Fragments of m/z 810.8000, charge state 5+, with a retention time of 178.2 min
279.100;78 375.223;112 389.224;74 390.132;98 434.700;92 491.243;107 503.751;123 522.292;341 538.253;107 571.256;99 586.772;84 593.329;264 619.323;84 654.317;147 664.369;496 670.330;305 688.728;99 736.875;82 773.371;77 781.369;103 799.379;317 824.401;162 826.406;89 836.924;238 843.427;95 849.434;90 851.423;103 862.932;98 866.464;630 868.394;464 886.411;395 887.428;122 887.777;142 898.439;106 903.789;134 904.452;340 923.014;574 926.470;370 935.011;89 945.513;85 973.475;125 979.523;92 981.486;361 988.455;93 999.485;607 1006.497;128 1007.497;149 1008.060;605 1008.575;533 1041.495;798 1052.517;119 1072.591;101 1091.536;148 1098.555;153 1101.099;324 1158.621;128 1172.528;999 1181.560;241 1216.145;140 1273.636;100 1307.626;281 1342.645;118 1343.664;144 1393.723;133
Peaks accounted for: YD internal = 279.100, b(8)-18^2 = 434.700, b(9)-18^2 = 491.243, y(4) = 538.253, b(5) = 571.256, b(6) = 670.330, b(7)-18 = 781.369, b(7) = 799.379, y(22)^3 = 849.434, y(14)^2 = 866.464, b(8)-18 = 868.394, b(8) = 886.411, y(23)^3 = 903.789, y(15)^2 = 923.014, b(9)-18 = 981.486, b(9) = 999.485, y(17)^2 = 1008.060, y(18)^2 = 1072.591, b(10) = 1098.555, y(19)^2 = 1101.099, y(20)^2 = 1158.621, y(21)^2 = 1216.145, y(22)^2 = 1273.636
Proposed peptide: FAHTNVESLVNEYDDN(deam)GEGIILFRPSHLTNKFEDK
Chance of being right: 0.85
Competing matches: something unlisted, 0.15
Chemical formula: C180H269N47O60
Theoretical neutral mass: 4048.9443 Da
Error: +4.8 ppm
Share of listed intensity explained: 42%
Backbone bonds with an ion: 16 of 34
Protein match: Protein disulfide-isomerase A3 (PDIA3, P30101)
Protein positions: 184-218
Residues whose order the peaks leave open: F1-N5, N11-E12, G19-I20, L22-K31, F32-K35

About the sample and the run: The analysed material came from Homo sapiens. Experimental condition: material: colon mucosa biopsy (sigmoid); clinical group: ulcerative colitis (non-inflamed tissue); method: nanoLC C18, Q Exactive Plus, positive DDA, label-free. Enzymatic digestion was performed using trypsin. Note that fragmentation was by HCD.